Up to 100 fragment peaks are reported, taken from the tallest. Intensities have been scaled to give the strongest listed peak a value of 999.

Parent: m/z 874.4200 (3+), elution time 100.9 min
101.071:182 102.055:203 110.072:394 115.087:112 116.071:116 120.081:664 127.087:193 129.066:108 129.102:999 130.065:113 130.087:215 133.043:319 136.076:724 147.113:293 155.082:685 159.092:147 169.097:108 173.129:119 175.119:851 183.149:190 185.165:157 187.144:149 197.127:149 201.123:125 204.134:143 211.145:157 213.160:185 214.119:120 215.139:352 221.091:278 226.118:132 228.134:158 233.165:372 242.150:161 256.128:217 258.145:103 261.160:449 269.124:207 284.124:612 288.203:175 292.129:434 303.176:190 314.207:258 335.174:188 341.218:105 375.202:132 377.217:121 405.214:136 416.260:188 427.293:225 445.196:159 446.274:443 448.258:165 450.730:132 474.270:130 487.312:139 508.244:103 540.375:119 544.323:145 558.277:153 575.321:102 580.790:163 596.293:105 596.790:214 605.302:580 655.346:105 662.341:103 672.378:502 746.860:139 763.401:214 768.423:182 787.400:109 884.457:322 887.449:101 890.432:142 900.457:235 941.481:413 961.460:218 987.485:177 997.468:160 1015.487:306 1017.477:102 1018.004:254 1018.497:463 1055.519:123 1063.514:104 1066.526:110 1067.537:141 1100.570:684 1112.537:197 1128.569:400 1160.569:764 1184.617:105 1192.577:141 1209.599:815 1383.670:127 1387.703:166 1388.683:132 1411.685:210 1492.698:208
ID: GAC[Carbamidomethyl]RLPLC[Carbamidomethyl]SLPGEPGNGPDQQLQR via the M+1 peak
Posterior probability: 0.90
PTMs: carbamidomethylation on C3 and carbamidomethylation on C8
Matched intensity: 39%
Cleavages seen: 18 of 23
Protein match: Ataxin-7-like protein 3B (ATXN7L3B, Q96GX2)
Residues: 68-91
Stretches of unproven order: G1-A2, C3-R4, C8-S9, P11-E13
Identified fragments: 101.071: a2, 102.055: imm. E, 129.066: b2, 133.043: imm. C(cam), 175.119: y1, 269.124: int PGN, 284.124: int PGE, 303.176: y2, 416.260: y3, 445.196: b4, 508.244: b9++, 544.323: y4, 558.277: b5, 596.293: y11-H2O++, 596.790: y11-NH3++, 605.302: y11++, 655.346: b6, 672.378: y5, 746.860: y14++, 768.423: b7, 787.400: y6, 884.457: y7, 941.481: y8, 987.485: a9, 997.468: b9-H2O, 1015.487: b9, 1055.519: y9, 1100.570: a10, 1112.537: y10, 1128.569: b10, 1192.577: y11-NH3, 1209.599: y11, 1411.685: b13, 1492.698: y14

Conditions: The material is from Homo sapiens. Sample conditions: strain: ZR-75-1; material: cultured breast cancer cells; health: breast carcinoma cell line; method: label-free LC-MS/MS, Q Exactive. Proteins were subjected to digestion with trypsin. How were the ions fragmented? By HCD.